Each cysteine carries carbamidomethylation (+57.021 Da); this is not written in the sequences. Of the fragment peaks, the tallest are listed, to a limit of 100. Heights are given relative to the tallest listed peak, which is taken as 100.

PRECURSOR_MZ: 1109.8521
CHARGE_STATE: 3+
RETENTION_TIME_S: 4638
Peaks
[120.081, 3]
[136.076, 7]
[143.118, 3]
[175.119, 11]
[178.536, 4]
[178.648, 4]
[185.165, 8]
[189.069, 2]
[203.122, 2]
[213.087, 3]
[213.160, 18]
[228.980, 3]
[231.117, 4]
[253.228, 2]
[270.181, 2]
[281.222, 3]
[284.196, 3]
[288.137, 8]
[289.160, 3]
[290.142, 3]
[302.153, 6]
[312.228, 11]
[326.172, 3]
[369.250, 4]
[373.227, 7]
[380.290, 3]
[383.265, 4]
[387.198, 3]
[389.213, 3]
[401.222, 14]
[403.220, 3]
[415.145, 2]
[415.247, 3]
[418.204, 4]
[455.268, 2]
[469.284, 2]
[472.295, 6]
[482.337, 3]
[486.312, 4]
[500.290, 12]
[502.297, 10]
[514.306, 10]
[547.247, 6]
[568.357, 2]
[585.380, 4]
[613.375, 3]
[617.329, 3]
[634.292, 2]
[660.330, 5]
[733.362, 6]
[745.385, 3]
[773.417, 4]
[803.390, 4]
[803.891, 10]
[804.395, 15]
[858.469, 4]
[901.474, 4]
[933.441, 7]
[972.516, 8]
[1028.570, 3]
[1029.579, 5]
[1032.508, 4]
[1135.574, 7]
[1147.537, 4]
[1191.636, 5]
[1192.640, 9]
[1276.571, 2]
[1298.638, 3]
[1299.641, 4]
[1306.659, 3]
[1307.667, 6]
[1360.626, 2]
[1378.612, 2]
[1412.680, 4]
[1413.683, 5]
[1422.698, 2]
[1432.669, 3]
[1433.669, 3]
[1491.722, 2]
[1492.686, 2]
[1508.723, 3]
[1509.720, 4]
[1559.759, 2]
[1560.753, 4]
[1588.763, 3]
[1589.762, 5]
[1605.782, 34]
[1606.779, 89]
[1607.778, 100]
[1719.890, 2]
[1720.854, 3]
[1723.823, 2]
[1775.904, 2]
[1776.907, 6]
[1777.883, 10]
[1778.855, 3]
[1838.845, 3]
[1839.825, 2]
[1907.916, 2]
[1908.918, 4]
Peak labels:
175.119,y1
289.160,y2
418.204,y3
547.247,y4
660.330,y5
773.417,y6
901.474,y7
972.516,y8
1135.574,y9
1298.638,y10
1412.680,y11
1559.759,y12
634.292,b5
733.362,b6
804.395,b7
933.441,b8
1032.508,b9
1147.537,b10
1276.571,b11
120.081,immonium F
136.076,immonium Y
1299.641,y10 isotope
1413.683,y11 isotope
1560.753,y12 isotope
Candidate: NRYEAVAEVDETIDYFNYYAQLLEENR
Match probability: 99%
Close rivals: none
PTMs: none
Molecular formula: C148H215N37O51
Monoisotopic mass: 3326.5368 Da
Error: -0.7 ppm
Intensity explained: 19%
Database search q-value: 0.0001
Neutral mass: 3326.534 Da

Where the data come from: The proteins underwent trypsin digestion. Run on Orbitrap Exploris 480, fragmented with HCD.